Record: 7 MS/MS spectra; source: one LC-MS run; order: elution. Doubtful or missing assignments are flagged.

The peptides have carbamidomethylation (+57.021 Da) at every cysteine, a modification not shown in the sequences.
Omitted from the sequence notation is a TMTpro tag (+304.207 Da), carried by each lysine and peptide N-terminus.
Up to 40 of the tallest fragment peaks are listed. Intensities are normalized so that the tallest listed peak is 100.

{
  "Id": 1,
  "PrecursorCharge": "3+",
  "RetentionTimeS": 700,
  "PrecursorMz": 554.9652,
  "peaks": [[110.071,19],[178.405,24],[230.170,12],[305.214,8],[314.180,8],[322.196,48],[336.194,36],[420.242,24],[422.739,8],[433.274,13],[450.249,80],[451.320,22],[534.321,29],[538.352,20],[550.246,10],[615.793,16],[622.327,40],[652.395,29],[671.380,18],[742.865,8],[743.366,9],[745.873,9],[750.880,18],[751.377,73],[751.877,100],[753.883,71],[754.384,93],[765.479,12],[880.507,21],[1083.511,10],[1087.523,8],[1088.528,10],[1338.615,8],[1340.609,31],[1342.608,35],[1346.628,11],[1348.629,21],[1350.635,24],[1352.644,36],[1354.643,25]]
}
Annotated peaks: none
Top candidate: not identified
Neutral mass: 1661.874 Da

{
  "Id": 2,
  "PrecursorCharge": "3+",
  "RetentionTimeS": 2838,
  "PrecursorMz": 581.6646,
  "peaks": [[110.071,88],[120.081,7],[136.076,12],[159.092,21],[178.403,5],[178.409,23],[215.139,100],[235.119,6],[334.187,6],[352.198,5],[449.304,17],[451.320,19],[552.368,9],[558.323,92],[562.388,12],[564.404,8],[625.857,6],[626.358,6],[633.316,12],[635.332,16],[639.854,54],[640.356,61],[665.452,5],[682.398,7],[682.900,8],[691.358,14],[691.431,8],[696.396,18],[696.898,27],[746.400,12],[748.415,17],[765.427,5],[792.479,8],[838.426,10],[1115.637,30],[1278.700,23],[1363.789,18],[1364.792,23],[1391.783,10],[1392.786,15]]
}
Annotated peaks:
mz,ion
215.139,y2 +PV
352.198,y3 +H
1115.637,b7
558.323,b7++
1278.700,b8 +Y
639.854,b8++
1391.783,b9 +I
696.396,b9++
334.187,y3-H2O
1363.789,a9
235.119,internal HP
110.071,H immonium
136.076,Y immonium
640.356,b8++ isotope
696.898,b9++ isotope
1364.792,a9 isotope
1392.786,b9 isotope
Top candidate: RPIELSDYIHPV (0.55)
Neutral mass: 1741.972 Da

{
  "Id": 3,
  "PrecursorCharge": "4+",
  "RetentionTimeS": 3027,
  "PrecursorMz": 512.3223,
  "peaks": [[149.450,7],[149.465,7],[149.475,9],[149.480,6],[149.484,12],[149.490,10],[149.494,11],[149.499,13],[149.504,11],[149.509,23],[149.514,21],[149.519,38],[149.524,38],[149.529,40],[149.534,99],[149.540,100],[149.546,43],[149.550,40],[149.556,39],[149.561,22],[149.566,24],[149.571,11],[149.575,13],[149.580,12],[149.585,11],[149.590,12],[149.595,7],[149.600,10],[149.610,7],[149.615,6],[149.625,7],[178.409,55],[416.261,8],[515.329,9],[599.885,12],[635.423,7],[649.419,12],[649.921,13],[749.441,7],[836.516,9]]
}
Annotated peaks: none
Top candidate: unknown
Neutral mass: 2045.260 Da

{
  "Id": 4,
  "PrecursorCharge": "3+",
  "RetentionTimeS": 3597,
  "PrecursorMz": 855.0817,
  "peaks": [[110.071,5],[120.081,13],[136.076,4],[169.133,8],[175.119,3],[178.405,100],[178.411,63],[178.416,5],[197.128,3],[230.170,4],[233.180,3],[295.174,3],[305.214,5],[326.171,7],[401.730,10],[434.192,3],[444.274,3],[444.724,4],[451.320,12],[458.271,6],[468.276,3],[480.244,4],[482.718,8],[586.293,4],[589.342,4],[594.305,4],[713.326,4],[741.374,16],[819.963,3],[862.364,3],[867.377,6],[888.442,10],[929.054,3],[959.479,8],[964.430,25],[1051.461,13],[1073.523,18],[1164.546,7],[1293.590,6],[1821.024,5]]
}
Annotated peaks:
mz,ion
175.119,y1 +R
867.377,y7
434.192,y7++
964.430,y8 +P
482.718,y8++
1051.461,y9 +S
1164.546,y10 +I
1293.590,y11 +E
594.305,b3 +DSS
741.374,b4 +F
888.442,b5 +F
959.479,b6 +A
1073.523,b7 +N
326.171,internal PVE
120.081,F immonium
136.076,Y immonium
305.214,cleaved tag
Top candidate: DSSFFANPVEISPPYCSQGR at M+1 (0.99)
Mods: only the fixed ones; Elemental formula: C107[13C]7H169N27[15N]2O36S; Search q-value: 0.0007; Protein match: Zinc finger and BTB domain-containing protein 34 (ZBTB34, Q8NCN2); Neutral mass: 2562.223 Da (M+1 peak)

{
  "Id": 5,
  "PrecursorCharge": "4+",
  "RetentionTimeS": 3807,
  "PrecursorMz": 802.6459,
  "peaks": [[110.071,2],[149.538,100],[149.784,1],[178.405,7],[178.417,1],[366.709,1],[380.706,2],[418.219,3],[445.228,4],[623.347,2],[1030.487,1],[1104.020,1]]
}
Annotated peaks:
mz,ion
418.219,y3 +GWR
623.347,b3 +GNF
380.706,b4++ +H
445.228,b5++ +E
110.071,H immonium
Top candidate: GNFHEIFNLTENERPLAVCEN(deam)GWR (0.40) / GNFHEIFNLTEN(deam)ERPLAVCENGWR (0.05) / GNFHEIFN(deam)LTENERPLAVCENGWR (0.05)
Too few site-determining ions to place the modification firmly.
Neutral mass: 3206.554 Da

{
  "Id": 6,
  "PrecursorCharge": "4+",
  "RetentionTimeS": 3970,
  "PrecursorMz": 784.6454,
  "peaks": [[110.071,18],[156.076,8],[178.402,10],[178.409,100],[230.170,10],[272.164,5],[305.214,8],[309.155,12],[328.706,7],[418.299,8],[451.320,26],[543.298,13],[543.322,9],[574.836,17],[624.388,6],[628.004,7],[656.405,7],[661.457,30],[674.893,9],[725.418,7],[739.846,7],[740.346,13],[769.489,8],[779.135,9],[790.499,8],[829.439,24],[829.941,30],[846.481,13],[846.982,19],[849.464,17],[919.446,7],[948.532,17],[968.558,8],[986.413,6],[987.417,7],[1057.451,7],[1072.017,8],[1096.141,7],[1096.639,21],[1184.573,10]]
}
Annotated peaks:
mz,ion
156.076,y1 +H
986.413,y8
1057.451,y9 +A
739.846,y13++
849.464,b6
948.532,b7 +V
543.298,b8++ +H
829.439,b14++
309.155,internal PPN
110.071,H immonium
305.214,cleaved tag
829.941,b14++ isotope
987.417,y8 isotope
Top candidate: SSAALDVHIGSLSDPPNIAGLSHFCEH (0.90)
Mods: only the fixed ones; Elemental formula: C130[13C]7H212N36[15N]2O44S; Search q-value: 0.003; Protein match: Insulin-degrading enzyme (IDE, P14735); Neutral mass: 3134.552 Da

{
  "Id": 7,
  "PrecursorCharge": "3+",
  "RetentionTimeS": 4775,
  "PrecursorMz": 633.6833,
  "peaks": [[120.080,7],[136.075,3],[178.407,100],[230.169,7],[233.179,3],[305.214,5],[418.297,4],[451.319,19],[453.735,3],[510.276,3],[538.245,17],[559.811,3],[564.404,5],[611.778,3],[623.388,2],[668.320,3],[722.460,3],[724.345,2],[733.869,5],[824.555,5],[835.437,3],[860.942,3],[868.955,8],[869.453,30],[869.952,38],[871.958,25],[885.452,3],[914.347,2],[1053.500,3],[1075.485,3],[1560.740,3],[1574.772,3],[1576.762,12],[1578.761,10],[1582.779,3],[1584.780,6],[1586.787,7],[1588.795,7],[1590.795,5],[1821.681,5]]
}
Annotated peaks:
mz,ion
451.319,y1 +K
564.404,y2 +L
824.555,y4 +FI
724.345,b3 +CMQ
1075.485,b6 +LTD(na)
120.080,F immonium
305.214,cleaved tag
Top candidate: CMQLTDFILK with a sodium ion in place of a proton (+21.982 Da); the site is not settled (0.40)
Neutral mass: 1898.028 Da

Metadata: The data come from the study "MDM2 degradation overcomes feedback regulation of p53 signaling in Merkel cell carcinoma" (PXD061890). Source species: Homo sapiens. For digestion, trypsin was used. These are HCD spectra acquired on Orbitrap Fusion Lumos.